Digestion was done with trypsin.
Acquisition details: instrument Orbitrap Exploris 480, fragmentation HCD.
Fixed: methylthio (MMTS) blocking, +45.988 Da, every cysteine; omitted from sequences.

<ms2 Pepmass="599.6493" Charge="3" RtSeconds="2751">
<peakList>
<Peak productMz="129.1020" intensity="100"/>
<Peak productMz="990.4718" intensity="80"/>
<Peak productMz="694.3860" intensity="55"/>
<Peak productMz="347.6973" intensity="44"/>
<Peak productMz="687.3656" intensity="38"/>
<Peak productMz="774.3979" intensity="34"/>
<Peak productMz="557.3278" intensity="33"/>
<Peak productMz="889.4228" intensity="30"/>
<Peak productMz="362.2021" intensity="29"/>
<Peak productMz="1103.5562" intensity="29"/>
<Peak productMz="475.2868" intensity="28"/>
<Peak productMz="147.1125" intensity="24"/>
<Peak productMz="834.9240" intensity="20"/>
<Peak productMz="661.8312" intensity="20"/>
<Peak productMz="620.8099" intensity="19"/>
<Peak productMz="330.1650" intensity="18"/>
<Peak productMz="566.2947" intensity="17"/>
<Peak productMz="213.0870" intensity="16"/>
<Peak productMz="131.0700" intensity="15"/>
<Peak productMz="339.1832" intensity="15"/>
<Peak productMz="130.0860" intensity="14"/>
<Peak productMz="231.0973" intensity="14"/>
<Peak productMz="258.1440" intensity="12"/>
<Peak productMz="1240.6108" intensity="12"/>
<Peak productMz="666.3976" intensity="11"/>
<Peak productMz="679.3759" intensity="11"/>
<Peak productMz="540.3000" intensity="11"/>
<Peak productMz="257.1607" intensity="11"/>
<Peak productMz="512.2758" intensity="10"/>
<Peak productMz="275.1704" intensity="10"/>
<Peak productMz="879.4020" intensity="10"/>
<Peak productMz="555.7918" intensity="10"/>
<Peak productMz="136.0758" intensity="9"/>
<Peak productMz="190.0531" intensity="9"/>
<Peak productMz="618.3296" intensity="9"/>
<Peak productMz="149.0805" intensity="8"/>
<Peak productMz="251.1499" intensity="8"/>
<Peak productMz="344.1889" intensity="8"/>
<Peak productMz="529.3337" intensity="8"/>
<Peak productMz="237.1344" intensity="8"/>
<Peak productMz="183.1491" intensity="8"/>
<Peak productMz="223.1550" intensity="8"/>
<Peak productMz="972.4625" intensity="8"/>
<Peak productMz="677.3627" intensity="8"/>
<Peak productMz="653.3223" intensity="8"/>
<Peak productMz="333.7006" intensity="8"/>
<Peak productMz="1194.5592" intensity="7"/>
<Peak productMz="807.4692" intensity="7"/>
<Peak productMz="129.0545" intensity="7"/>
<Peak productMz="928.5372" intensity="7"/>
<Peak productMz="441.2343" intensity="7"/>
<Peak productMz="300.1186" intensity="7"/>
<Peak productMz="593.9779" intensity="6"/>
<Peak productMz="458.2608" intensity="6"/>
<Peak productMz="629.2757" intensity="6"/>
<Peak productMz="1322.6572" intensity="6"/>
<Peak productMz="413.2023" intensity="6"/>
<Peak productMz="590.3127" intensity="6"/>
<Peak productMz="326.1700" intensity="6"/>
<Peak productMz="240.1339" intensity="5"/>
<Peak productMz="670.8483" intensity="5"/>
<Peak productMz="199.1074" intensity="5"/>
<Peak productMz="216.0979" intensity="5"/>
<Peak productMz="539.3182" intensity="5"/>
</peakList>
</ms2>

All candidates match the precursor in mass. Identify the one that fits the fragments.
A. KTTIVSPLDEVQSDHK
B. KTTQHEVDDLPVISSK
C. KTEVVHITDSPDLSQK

KTEVVHITDSPDLSQK, option C. Totals of matched b and y ions: 2 for A, 2 for B and 23 for C.

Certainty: 0.99
Assignments: 129.1020 is y(1)-H2O; 130.0860 is y(1)-NH3; 147.1125 is y(1); 213.0870 is int(PD); 216.0979 is int(SQ); 223.1550 is int(HI-CO); 231.0973 is int(TE); 237.1344 is int(VH); 251.1499 is int(HI); 257.1607 is y(2)-H2O; 258.1440 is y(2)-NH3; 275.1704 is y(2); 300.1186 is int(DSP); 326.1700 is int(PDL); 330.1650 is int(TEV); 339.1832 is b(6)-NH3++; 344.1889 is y(6)++; 347.6973 is b(6)++; 362.2021 is y(3); 413.2023 is int(SPDL); 441.2343 is b(4)-NH3; 458.2608 is b(4); 475.2868 is y(4); 512.2758 is b(9)++; 529.3337 is a(5); 539.3182 is b(5)-H2O; 540.3000 is b(5)-NH3; 555.7918 is b(10)++; 557.3278 is b(5); 590.3127 is y(5); 593.9779 is precursor-NH3+++; 620.8099 is y(11)++; 653.3223 is b(12)-NH3++; 661.8312 is b(12)++; 677.3627 is b(6)-NH3; 687.3656 is y(6); 694.3860 is b(6); 774.3979 is y(7); 807.4692 is b(7); 834.9240 is y(15)++; 889.4228 is y(8); 972.4625 is y(9)-H2O; 990.4718 is y(9); 1103.5562 is y(10); 1240.6108 is y(11); 1322.6572 is b(12)